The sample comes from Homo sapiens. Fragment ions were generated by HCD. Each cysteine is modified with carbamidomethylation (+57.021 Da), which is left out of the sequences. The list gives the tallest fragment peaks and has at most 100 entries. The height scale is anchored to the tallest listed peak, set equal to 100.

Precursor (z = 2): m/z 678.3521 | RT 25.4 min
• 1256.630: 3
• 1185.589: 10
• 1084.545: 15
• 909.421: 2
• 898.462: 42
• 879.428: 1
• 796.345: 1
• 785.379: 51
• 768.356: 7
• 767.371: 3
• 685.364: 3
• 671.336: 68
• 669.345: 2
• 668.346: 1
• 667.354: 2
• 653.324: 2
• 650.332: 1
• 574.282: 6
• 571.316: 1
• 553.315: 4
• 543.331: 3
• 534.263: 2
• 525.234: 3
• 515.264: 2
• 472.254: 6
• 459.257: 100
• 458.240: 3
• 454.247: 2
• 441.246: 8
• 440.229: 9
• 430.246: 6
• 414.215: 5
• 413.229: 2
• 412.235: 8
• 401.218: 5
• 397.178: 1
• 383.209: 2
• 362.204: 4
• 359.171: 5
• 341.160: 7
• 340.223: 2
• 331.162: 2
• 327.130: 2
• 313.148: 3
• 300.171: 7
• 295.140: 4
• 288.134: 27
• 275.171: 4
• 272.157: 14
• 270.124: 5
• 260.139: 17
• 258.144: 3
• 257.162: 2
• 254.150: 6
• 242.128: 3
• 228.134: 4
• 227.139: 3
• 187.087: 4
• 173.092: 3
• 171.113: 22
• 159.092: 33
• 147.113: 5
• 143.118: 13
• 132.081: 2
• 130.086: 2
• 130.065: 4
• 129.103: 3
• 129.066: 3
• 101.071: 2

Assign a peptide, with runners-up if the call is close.
VATWLNPDPSQK
Probability: 99%

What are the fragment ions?
459.257 [y4+]; 671.336 [y6+]; 785.379 [y7+]; 898.462 [y8+]; 159.092 [imm W]; 288.134 [int TW]; 171.113 [b2+]; 260.139 [int TW-CO]; 1084.545 [y9+]; 272.157 [b3+]; 143.118 [a2+]; 1185.589 [y10+]; 440.229 [b4-H2O+]; 441.246 [y4-H2O+]; 341.160 [int ATW-H2O]; 300.171 [int WL]; 768.356 [y7-NH3+]; 254.150 [b3-H2O+]; 430.246 [a4+]; 472.254 [int ATWL]; 574.282 [y5+]; 414.215 [int WLN]; 401.218 [int TWL]; 359.171 [int ATW]; 147.113 [y1+]; 270.124 [int TW-H2O]; 362.204 [y3+]; 228.134 [int LN]; 553.315 [b5-H2O+]; 275.171 [y2+]; 458.240 [b4+]; 173.092 [int AT]; 258.144 [y2-NH3+]; 1256.630 [y11+]; 129.103 [y1-H2O+]; 767.371 [y7-H2O+]; 685.364 [b6+]; 525.234 [int PDPSQ]; 669.345 [precursor-H2O++]; 667.354 [b6-H2O+]; 130.086 [y1-NH3+]; 653.324 [y6-H2O+]; 515.264 [int TWLN]; 101.071 [imm Q]; 327.130 [int NPD]; 534.263 [y9-NH3++]; 257.162 [y2-H2O+]; 383.209 [int TWL-H2O]; 879.428 [b8-H2O+]; 668.346 [b6-NH3+]

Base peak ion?
Ion: y4+. m/z: 459.257. Corresponds to the last 4 residues (PSQK), charge 1+.

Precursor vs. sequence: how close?
From the calculated m/z, 678.3513, an error of +1.1 ppm follows.

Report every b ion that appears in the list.
b2, b3, b4 and b6.